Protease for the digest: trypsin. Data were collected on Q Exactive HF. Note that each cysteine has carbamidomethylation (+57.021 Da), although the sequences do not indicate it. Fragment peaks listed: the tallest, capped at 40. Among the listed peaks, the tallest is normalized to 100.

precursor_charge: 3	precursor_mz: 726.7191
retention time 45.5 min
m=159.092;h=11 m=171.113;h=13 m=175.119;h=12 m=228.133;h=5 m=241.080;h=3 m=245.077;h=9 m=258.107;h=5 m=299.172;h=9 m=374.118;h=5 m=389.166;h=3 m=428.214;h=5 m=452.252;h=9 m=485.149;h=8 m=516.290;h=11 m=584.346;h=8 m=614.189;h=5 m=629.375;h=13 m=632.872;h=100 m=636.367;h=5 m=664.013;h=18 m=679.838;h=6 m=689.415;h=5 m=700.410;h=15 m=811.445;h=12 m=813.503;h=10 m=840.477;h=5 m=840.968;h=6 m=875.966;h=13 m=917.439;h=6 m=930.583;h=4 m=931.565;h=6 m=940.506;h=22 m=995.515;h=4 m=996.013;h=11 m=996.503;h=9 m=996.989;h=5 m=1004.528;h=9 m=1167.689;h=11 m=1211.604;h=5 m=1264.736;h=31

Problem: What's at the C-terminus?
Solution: Arginine, R.

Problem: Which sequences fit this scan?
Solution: AVQEEDELPPEKLAIANVGR [confident]

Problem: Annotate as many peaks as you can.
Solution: 175.119 = y(1), 516.290 = y(5), 629.375 = y(6), 700.410 = y(7), 813.503 = y(8), 1167.689 = y(11), 584.346 = y(11)^2, 1264.736 = y(12), 632.872 = y(12)^2, 689.415 = y(13)^2, 811.445 = y(15)^2, 875.966 = y(16)^2, 940.506 = y(17)^2, 1004.528 = y(18)^2, 171.113 = b(2), 299.172 = b(3), 428.214 = b(4), 995.515 = y(18)-H2O^2, 996.013 = y(18)-NH3^2, 228.133 = int(VQ), 245.077 = int(ED), 258.107 = int(QE), 374.118 = int(EED), 452.252 = int(PPEK)

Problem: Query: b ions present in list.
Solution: b2, b3 and b4.

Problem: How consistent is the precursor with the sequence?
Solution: The computed m/z is 726.7182; the error is therefore +1.2 ppm.